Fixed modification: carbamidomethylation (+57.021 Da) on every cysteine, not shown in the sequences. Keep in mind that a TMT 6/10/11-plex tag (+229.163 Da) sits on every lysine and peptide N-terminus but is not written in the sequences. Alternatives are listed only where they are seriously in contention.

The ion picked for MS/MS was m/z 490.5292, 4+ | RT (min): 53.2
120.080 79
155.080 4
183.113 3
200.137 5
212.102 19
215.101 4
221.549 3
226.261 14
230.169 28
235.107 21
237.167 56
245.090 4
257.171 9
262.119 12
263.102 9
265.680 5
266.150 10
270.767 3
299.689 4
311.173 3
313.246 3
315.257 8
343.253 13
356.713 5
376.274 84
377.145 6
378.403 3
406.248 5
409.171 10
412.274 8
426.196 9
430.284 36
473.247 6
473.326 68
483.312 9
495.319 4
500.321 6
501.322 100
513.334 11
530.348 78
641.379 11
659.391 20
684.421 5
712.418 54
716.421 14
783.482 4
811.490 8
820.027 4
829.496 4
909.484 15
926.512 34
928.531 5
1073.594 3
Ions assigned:
376.274: y(1) +K
473.326: y(2) +P
237.167: y(2)++
530.348: y(3) +G
265.680: y(3)++
659.391: y(4) +E
343.253: b(1) +I
430.284: b(2) +S
501.322: b(3) +A
712.418: b(5) +PN
811.490: b(6) +V
926.512: b(7) +D
641.379: y(4)-H2O
412.274: b(2)-H2O
483.312: b(3)-H2O
909.484: b(7)-NH3
315.257: a(1)
684.421: a(5)
155.080: internal GP
212.102: internal PN
215.101: internal VD
235.107: internal DF-CO
262.119: internal FN
263.102: internal DF
377.145: internal DFN
426.196: internal PNVD
120.080: immonium F
230.169: intact tag
Best hit: ISAPNVDFNLEGPK (confidence 99%)
Mods: only the fixed ones
Elemental formula: C83[13C]8H145N19[15N]2O26
Mass error: -0.1 ppm
Intensity explained: 85%
Cleavages seen: 10 of 13
Observed mass: 1958.088 Da
Residues whose order the peaks leave open: P4-N5, F8-L10

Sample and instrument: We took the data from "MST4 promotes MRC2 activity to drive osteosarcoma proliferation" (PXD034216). The sample originates from Homo sapiens. For digestion, trypsin was used. Fragmentation was carried out by HCD, with Orbitrap Fusion as the instrument.